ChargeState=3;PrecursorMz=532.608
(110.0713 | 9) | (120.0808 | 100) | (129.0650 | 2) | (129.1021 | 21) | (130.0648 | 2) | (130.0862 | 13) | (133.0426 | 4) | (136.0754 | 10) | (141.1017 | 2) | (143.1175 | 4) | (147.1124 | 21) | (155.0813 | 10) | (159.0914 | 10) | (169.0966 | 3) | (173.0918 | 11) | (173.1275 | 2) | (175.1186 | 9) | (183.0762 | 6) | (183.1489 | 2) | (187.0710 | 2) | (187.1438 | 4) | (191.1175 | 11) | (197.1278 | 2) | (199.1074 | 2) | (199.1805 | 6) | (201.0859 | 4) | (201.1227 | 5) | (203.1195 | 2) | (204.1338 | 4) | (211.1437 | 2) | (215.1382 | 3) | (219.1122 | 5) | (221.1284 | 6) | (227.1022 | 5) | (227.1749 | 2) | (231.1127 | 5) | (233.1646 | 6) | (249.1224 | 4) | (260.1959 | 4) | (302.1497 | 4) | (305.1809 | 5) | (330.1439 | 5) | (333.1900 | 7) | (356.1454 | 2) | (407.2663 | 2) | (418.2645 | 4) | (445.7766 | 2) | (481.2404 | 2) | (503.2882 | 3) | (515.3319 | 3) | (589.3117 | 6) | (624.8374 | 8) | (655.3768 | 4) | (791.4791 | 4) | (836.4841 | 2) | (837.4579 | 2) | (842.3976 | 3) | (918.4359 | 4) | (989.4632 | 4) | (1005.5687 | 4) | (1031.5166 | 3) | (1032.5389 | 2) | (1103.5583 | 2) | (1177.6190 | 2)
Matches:
1. EAFAGDDVIRDFLK: 0.99
Modifications: none; Monoisotopic mass: 1594.7991 Da; Share of listed intensity explained: 59%; Bond coverage: 9 of 13; Measured neutral mass: 1594.802 Da
Ions assigned:
120.0808: imm. F
129.0650: internal-AG
129.1021: y1-H2O
130.0862: y1-NH3
147.1124: y1
173.0918: a2
183.0762: b2-H2O
191.1175: internal-AF-CO
201.0859: b2
204.1338: y3++
219.1122: internal-AF
260.1959: y2
330.1439: b3-H2O
407.2663: y3
445.7766: y7++
503.2882: y8++
589.3117: y10++
624.8374: y11++
791.4791: y6
1005.5687: y8
1103.5583: y9-NH3
1177.6190: y10

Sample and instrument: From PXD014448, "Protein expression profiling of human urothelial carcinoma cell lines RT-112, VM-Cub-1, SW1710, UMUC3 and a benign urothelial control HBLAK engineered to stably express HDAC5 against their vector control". Origin (species): Homo sapiens. Sample details: strain: VM-CUB-1; material: cultured cells; genotype: empty vector control; health: urothelial carcinoma; medium: DMEM GlutaMAX with 10% fetal calf serum. The protease here was trypsin. MS2 spectra: HCD, acquired on Q Exactive.